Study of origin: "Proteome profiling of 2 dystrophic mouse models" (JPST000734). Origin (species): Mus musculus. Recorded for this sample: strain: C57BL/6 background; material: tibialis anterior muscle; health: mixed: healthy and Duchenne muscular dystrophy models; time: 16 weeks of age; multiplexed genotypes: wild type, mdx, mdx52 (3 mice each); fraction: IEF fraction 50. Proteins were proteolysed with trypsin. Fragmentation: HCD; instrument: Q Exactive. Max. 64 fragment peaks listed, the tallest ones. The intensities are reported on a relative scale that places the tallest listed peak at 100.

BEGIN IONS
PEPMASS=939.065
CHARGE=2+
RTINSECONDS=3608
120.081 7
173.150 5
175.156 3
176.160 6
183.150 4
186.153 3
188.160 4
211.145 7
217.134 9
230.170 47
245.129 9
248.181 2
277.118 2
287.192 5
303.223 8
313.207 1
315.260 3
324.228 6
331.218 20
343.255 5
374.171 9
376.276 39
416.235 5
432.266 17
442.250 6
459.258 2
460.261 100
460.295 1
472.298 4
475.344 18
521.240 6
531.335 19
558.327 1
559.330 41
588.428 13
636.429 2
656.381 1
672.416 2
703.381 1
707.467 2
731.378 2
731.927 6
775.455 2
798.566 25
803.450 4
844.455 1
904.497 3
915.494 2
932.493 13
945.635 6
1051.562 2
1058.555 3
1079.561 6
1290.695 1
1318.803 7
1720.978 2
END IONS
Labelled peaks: y1 (376.276), y2 (475.344), y3 (588.428), y5 (798.566), y6 (945.635), y9 (1318.803), b1 (331.218), b2 (460.261), b3 (559.330), b4 (656.381), b5 (803.450), b6 (932.493), b7 (1079.561), b2-18 (442.250), a1 (303.223), a2 (432.266), a3 (531.335), a5 (775.455), a6 (904.497), a7 (1051.562), internal PL-28 (183.150), internal PL (211.145), internal PF-28 (217.134), internal PF (245.129), internal FE (277.118), internal PLL (324.228), internal PFE (374.171), internal PFEF (521.240), internal PFEFPL (731.378), immonium F (120.081), whole tag (230.170)
Top hit: (tmt)-TEVPFEFPLLVK(tmt)
ID confidence: 99%
PTMs: a TMT 6/10/11-plex tag on the N-terminus and a TMT 6/10/11-plex tag on K12
Chemical formula: C86[13C]8H147N15[15N]2O22
Calculated mass: 1876.1116 Da
From protein: Vacuolar protein sorting-associated protein 26C (Vps26c, O35075)
Residues whose order the peaks leave open: P8-L9